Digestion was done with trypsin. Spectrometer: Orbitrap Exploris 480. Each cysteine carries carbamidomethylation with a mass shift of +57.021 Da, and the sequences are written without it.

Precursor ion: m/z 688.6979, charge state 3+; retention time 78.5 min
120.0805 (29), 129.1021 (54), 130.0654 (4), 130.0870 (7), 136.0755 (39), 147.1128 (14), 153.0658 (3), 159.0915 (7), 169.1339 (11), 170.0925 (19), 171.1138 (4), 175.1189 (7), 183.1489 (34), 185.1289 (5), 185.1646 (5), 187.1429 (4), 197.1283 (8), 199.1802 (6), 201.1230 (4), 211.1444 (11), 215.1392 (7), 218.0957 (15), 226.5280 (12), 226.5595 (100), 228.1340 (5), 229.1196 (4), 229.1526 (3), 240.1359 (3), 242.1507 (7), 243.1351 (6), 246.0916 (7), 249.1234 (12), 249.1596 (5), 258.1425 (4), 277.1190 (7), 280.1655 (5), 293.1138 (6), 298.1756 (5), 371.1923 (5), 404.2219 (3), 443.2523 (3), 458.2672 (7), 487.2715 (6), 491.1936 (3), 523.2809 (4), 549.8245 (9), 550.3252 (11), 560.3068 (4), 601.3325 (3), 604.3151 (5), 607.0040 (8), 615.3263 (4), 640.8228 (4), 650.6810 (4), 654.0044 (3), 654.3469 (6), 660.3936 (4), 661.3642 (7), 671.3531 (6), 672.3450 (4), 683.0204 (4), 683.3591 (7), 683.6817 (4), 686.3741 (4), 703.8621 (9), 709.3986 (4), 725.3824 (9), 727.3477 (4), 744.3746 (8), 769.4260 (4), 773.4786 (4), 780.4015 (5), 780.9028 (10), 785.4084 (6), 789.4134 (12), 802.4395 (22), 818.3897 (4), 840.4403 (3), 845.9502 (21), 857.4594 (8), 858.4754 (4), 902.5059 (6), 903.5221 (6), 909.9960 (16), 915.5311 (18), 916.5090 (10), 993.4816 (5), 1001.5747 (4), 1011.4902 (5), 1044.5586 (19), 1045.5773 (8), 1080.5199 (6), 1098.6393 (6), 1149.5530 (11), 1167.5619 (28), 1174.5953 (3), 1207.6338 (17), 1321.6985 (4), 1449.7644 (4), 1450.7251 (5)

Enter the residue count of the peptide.
16 residues in total.

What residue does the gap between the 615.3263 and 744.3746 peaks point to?
The interval measures 129.0483 and matches glutamate (E), residue mass 129.0426.

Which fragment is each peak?
mz,ion
147.1128,y1 +K
404.2219,y3 +QE
560.3068,y4 +R
802.4395,y6 +IE
915.5311,y7 +L
458.2672,y7++
1044.5586,y8 +E
1207.6338,y9 +Y
604.3151,y9++
1449.7644,y11 +EL
725.3824,y11++
789.4134,y12++ +Q
845.9502,y13++ +L
909.9960,y14++ +K
607.0040,y14+++
650.6810,y15+++ +M
246.0916,b2 +NM
487.2715,b4 +KL
615.3263,b5 +Q
744.3746,b6 +E
857.4594,b7 +L
1149.5530,b9 +YE
129.1021,y1-H2O
130.0870,y1-NH3
258.1425,y2-H2O
671.3531,y5-H2O
785.4084,y6-NH3
780.4015,y12-H2O++
780.9028,y12-NH3++
727.3477,b6-NH3
840.4403,b7-NH3
218.0957,a2
683.0204,prec-NH3+++
371.1923,internal LQE
136.0755,immonium Y
683.3591,prec-NH3+++ isotope

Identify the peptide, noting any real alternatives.
* NMKLQELYELIERQEK [almost certain]